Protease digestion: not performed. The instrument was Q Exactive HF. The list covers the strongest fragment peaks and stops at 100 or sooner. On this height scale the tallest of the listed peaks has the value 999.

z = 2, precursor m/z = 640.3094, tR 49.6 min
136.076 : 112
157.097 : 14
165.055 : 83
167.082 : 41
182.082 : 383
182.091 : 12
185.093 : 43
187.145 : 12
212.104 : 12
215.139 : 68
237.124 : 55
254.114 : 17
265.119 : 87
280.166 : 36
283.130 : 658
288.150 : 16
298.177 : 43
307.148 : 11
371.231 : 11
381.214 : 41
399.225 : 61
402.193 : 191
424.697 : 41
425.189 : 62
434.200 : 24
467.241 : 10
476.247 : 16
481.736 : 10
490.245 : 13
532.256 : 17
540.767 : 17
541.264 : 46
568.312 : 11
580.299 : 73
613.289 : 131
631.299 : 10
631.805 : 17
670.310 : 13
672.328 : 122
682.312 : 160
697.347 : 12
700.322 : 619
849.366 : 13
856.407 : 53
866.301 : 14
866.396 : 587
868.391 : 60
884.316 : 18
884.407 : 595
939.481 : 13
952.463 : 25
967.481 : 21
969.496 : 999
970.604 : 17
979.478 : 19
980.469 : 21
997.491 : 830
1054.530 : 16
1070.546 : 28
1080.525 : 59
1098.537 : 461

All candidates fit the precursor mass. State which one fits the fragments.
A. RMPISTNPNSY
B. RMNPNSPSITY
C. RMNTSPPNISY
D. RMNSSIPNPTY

Option B: RMNPNSPSITY. The counts of b and y ions that match are 3 for A, 11 for B, 4 for C and 6 for D.

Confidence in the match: 99%
Peak identities: 182.082: y1; 283.130: y2; 580.299: y5; 288.150: b2; 402.193: b3; 613.289: b5; 307.148: b5^2; 700.322: b6; 884.407: b8; 997.491: b9; 1098.537: b10; 265.119: y2-H2O; 682.312: b6-H2O; 866.396: b8-H2O; 979.478: b9-H2O; 980.469: b9-NH3; 490.245: b9-H2O^2; 1080.525: b10-H2O; 540.767: b10-H2O^2; 541.264: b10-NH3^2; 672.328: a6; 856.407: a8; 969.496: a9; 1070.546: a10; 631.299: precursor-H2O^2; 157.097: int. SP-CO; 167.082: int. SP-H2O; 185.093: int. SP; 187.145: int. IT-CO; 212.104: int. NP; 215.139: int. IT; 280.166: int. PSI-H2O; 298.177: int. PSI; 399.225: int. PSIT; 136.076: Imm-Y